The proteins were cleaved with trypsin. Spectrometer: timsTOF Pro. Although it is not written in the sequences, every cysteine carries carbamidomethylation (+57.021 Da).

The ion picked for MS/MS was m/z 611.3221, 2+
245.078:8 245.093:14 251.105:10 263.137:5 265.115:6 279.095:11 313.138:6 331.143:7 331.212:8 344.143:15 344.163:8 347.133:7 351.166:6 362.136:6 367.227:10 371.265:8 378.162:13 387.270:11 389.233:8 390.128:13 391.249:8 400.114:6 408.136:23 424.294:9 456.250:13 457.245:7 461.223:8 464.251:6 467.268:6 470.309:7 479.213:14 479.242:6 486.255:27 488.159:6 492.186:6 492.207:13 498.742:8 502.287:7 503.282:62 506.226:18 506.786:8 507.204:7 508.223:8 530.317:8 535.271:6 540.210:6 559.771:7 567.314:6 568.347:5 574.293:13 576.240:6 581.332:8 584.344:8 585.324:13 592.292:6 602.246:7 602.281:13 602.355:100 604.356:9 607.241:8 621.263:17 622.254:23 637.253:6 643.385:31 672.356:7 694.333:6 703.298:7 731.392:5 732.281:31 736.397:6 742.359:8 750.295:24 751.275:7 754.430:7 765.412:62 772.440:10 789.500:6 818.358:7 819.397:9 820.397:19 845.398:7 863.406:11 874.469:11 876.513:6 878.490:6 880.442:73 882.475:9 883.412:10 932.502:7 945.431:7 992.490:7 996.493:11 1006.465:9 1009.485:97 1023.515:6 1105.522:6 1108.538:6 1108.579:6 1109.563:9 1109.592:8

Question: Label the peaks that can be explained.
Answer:
y5 602.36
y8 1009.49
y7 880.44
y6 765.41
y4 503.28
y4-NH3 486.26
int YVNE 506.23
int VED 344.14
y5-NH3 585.32
b5-H2O 602.28
int DYVN 492.21
y7-NH3 863.41
y5-H2O 584.34

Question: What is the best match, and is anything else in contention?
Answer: LVEDYVNELK
Conf.: 99%

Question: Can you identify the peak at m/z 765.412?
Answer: m/z 765.412, ion y6, the last 6 residues (YVNELK), charge 1+.

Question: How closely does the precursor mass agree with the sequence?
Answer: Since the calculated m/z is 611.3217, the error works out to +0.6 ppm.

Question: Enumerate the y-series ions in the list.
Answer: y4, y5, y6, y7 and y8.

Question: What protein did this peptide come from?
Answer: Triacylglycerol lipase ptl2 (ptl2, O14115), residues 209 to 218.